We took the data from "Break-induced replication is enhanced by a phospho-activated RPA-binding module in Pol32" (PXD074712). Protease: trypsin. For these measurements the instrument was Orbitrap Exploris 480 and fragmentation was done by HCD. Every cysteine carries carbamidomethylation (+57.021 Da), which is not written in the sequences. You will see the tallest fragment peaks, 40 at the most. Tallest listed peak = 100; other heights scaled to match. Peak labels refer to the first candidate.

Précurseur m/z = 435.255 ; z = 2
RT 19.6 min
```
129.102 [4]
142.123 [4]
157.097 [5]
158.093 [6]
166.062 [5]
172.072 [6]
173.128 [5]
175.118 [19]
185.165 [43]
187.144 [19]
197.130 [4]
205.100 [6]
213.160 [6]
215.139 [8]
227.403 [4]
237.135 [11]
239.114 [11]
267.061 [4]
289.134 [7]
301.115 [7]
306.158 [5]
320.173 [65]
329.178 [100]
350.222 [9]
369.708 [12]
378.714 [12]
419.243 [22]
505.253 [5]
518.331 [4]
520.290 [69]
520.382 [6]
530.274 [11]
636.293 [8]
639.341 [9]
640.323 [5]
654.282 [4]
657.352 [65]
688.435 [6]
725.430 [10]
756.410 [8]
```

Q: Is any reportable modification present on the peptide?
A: No, none to report.

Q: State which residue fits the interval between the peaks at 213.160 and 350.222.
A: Peak-to-peak difference 137.062; matches histidine (H), residue mass 137.059.

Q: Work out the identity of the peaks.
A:
ion	m/z
y1 +R	175.118
y2 +M	306.158
y3 +L	419.243
y4 +T	520.290
y5 +H	657.352
y5²⁺	329.178
y6 +V	756.410
y6²⁺	378.714
b2 +LV	213.160
b3 +H	350.222
y1-NH3	158.093
y2-NH3	289.134
y5-H2O	639.341
y5-NH3	640.323
y5-H2O²⁺	320.173
y6-H2O²⁺	369.708
a2	185.165
TL-CO internal	187.144
TL-H2O internal	197.130
TL internal	215.139
VH internal	237.135
HT internal	239.114

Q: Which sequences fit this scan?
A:
1. LVHTLMR 99%

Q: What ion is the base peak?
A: The ion y5²⁺ gives the peak at m/z 329.178; it corresponds to the last 5 residues (HTLMR), charge 2+.

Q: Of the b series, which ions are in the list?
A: b2 and b3.

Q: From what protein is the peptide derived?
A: Deoxyguanosinetriphosphate triphosphohydrolase (dgt, Q8X8Y9, Escherichia coli), residues 192 to 198.